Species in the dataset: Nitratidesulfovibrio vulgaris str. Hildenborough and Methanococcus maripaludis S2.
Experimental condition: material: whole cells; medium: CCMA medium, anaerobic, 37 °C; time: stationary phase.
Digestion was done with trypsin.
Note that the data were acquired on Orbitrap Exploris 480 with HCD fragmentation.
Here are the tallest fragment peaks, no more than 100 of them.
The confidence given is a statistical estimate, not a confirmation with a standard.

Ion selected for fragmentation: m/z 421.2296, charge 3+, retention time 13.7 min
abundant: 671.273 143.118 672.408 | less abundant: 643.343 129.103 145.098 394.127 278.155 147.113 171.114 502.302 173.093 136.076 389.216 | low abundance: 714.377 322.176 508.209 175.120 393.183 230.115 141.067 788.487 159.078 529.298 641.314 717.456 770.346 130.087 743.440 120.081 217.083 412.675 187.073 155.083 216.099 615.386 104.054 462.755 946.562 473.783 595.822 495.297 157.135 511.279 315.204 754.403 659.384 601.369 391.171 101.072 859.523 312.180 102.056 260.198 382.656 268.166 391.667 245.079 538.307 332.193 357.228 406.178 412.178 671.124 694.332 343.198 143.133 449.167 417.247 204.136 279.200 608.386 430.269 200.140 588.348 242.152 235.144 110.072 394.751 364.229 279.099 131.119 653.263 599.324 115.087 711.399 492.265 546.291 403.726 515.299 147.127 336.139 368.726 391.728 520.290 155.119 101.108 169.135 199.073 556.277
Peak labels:
y1 +K 147.113
y2 +L 260.198
y6 717.456
y7 +A 788.487
y7 2+ 394.751
y8 +A 859.523
y8 2+ 430.269
y9 +S 946.562
y9 2+ 473.783
y10 2+ +E 538.307
y11 2+ +D 595.822
b2 +AD 187.073
y1-H2O 129.103
y1-NH3 130.087
y10-H2O 2+ 529.298
a2 159.078
immonium K 101.108
immonium E 102.056
Top hit: ADESAASKELLK, good
Precursor error: +8.6 ppm
Explained intensity: 16%
Bonds covered: 8 of 11
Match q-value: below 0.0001
Protein match: HTH OST-type domain-containing protein (DVU_0091, Q72FX2)
Order taken from the database: S7-L10